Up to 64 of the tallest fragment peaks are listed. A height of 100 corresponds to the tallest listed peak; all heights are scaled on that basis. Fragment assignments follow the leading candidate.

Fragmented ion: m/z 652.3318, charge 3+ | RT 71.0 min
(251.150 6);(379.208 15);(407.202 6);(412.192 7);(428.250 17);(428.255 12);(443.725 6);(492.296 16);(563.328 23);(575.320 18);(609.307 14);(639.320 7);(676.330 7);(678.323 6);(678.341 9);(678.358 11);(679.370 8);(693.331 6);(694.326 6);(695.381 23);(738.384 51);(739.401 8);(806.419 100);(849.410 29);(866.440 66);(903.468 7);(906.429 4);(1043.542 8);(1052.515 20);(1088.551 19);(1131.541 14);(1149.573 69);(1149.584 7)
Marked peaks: 428.250 y4, 575.320 y5 +F, 738.384 y6 +Y, 866.440 y7 +Q, 1052.515 y8 +W, 1149.573 y9 +P, 639.320 y10++ +Q, 251.150 b2 +LH, 379.208 b3 +Q, 492.296 b4 +L, 563.328 b5 +A, 678.358 b6 +D, 806.419 b7 +Q, 903.468 b8 +P, 609.307 b10++ +WQ, 849.410 y7-NH3, 443.725 b8-NH3++
Peptide matches:
#1 LHQLADQPWQYFPSPK (confidence 0.99)
Modifications: none
Elemental formula: C93H131N23O24
Precursor error: -0.1 ppm
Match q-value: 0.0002

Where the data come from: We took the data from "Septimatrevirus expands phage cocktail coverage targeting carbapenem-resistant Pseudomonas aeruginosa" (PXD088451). Enzyme used for proteolysis: trypsin. The instrument used was timsTOF HT.